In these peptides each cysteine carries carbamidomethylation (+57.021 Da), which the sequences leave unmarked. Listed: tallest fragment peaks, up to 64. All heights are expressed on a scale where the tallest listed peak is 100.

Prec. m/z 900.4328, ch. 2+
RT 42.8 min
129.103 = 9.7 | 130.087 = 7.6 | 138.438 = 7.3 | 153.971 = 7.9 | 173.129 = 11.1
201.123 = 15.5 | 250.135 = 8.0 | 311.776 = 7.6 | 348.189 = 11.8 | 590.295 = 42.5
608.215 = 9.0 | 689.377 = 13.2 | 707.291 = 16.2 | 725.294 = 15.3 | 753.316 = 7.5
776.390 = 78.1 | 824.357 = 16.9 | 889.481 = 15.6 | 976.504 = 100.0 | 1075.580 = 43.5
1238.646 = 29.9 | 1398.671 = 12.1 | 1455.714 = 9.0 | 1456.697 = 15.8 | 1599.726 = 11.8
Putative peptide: VTGSGCYVSISVGNASNK (confident)
Modified residues: only the fixed ones
Monoisotopic mass: 1798.8520 Da
Cleavages seen: 10 of 17
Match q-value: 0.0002
Species: Aspergillus oryzae
Measured neutral mass: 1798.851 Da
Order taken from the database: V1-T2, G3-S4, S11-V12, G13-A15, S16-K18
Fragment assignments: y3 +SNK (348.189), y6 +GNA (590.295), y8 +SV (776.390), y9 +I (889.481), y10 +S (976.504), y11 +V (1075.580), y12 +Y (1238.646), y13 +C (1398.671), y14 +G (1455.714), y16 +GS (1599.726), b2 +VT (201.123), b7 (725.294), b8 +V (824.357), y1-H2O (129.103), y1-NH3 (130.087), b7-H2O (707.291), a2 (173.129)

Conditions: The study covers Lathyrus oleraceus and Aspergillus oryzae RIB40. The sample: material: aqueous extract of colonized pea; time: 7 days; medium: whole yellow pea (solid-state fermentation). The sample was digested using trypsin. Source instrument: Orbitrap Exploris 480.